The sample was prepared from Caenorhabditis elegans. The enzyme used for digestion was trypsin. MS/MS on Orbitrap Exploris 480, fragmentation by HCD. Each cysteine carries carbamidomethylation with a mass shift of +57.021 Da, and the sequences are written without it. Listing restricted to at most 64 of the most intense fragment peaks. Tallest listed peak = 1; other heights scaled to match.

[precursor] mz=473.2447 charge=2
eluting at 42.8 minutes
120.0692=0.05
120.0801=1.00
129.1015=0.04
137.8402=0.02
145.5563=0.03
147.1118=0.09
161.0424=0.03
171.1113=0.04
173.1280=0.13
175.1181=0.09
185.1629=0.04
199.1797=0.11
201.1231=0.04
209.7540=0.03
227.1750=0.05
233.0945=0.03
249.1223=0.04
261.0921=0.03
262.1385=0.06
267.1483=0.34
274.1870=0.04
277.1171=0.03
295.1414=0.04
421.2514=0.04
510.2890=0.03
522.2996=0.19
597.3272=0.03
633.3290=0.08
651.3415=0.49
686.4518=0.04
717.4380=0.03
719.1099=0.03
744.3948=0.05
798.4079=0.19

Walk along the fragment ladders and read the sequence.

In neutral form, the 2+ precursor at m/z 473.2447 has a mass of 944.475 Da.

y fragments, read from the C-terminus, starting with one water and one proton (19.018):
y1 175.1181: +156.1003 = R
y2 274.1870: +99.0689 = V
y3 421.2514: +147.0644 = F
y4 522.2996: +101.0482 = T
y5 651.3415: +129.0419 = E
y6 798.4079: +147.0664 = F
What is left from the last y ion to MH+: 147.07 = F

Matched to FFETFVR, 944.476 Da calc.

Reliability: confident
Interpreted peaks: y(1) at 175.1181 | y(2) at 274.1870 | y(3) at 421.2514 | y(4) at 522.2996 | y(5) at 651.3415 | y(6) at 798.4079 | b(2) at 295.1414 | y(5)-18 at 633.3290 | a(2) at 267.1483 | internal-TF at 249.1223 | internal-FE at 277.1171 | immonium F at 120.0801